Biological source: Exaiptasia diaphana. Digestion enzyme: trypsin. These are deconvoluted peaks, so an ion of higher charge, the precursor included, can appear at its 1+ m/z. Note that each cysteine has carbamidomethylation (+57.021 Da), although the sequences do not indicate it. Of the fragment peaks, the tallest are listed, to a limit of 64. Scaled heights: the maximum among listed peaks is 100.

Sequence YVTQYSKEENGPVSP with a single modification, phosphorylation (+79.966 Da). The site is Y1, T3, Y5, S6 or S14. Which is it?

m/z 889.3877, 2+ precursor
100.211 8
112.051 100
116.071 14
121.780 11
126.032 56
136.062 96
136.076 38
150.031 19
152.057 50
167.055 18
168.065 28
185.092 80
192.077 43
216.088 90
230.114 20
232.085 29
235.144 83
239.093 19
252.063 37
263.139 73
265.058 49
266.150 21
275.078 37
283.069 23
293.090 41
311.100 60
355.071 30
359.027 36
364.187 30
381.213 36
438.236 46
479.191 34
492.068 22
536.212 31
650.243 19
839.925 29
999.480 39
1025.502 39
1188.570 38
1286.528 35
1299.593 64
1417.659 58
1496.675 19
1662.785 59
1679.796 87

The modification lies on S14, hence YVTQYSKEENGPVS[+79.9663]P. y4 at 479.191, b8 at 999.480 and b11 at 1299.593 can be explained by S14 but not by S6. The ion evidence from y4 at 479.191, b8 at 999.480 and b11 at 1299.593 matches a modified S14 and not a modification on Y5. Supporting ion data: b8 at 999.480, y11 at 1286.528 and b11 at 1299.593. Fit: S14, not T3.

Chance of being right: 0.99
Ion assignments: y1 (116.071), immonium Y (136.076), y2-H3PO4 (185.092), internal-TQ (230.114), a2 (235.144), b2 (263.139), y2-H2O (265.058), y2 (283.069), b3 (364.187), y4-H3PO4 (381.213), y5-H3PO4 (438.236), y4 (479.191), y5 (536.212), b8 (999.480), y11 (1286.528), b11 (1299.593), y13-H3PO4 (1417.659)